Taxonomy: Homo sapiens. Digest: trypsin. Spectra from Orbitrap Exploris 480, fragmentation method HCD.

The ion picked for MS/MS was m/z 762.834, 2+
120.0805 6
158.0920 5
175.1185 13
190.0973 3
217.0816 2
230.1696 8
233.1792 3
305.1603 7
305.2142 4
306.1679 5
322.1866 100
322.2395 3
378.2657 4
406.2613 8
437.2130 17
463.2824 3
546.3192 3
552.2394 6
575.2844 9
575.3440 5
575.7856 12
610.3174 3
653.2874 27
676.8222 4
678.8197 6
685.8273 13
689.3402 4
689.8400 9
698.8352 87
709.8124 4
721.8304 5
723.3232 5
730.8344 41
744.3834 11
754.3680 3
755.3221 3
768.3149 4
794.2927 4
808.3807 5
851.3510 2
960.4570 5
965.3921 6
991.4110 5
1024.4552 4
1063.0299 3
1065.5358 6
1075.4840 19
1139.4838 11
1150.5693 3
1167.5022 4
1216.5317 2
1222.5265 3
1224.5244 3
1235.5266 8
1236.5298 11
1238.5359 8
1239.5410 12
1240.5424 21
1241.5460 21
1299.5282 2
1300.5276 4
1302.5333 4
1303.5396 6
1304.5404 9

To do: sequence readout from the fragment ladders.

For precursor m/z 762.834 and charge 2+: neutral mass 1523.653 Da.

The y ions, taken from the C-terminus, build up from water plus a proton (19.018):
y1 175.1185: +156.1007 = R
y2 322.1866: +147.0681 = F
y3 437.2130: +115.0264 = D
y4 552.2394: +115.0264 = D
y5 653.2874: +101.0480 = T
y6 768.3149: +115.0275 = D
Mass difference, last y ion to MH+: 756.35 = residues not identified by this step

The b ions, taken from the N-terminus, build up from a proton (1.007):
b1 406.2613: +405.2540 = T with the terminal +304.21
b2 463.2824: +57.0211 = G
b3 610.3174: +147.0350 = M(+15.99)

Given the precursor mass, the b ion at 610.3174 and the y ion at 768.3149 break bonds that are 147.04 apart: M(+15.99)

Peptide match [TMTpro]-TGM[Oxidation]M[Oxidation]DTDDFR; calc. mass 1523.656 Da.

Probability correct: 0.99
Annotation:
- immonium F, 120.0805
- y1-NH3, 158.0920
- y1, 175.1185
- y2-NH3, 305.1603
- intact tag, 305.2142
- y2, 322.1866
- a1, 378.2657
- b1, 406.2613
- y3, 437.2130
- b2, 463.2824
- b3-CH4SO, 546.3192
- y4, 552.2394
- b3, 610.3174
- y5, 653.2874
- precursor-CH4SO^2, 730.8344
- y6, 768.3149
- b5-CH4SO, 808.3807
- y7-CH4SO, 851.3510
- b7-CH4SO, 1024.4552
- b8-CH4SO, 1139.4838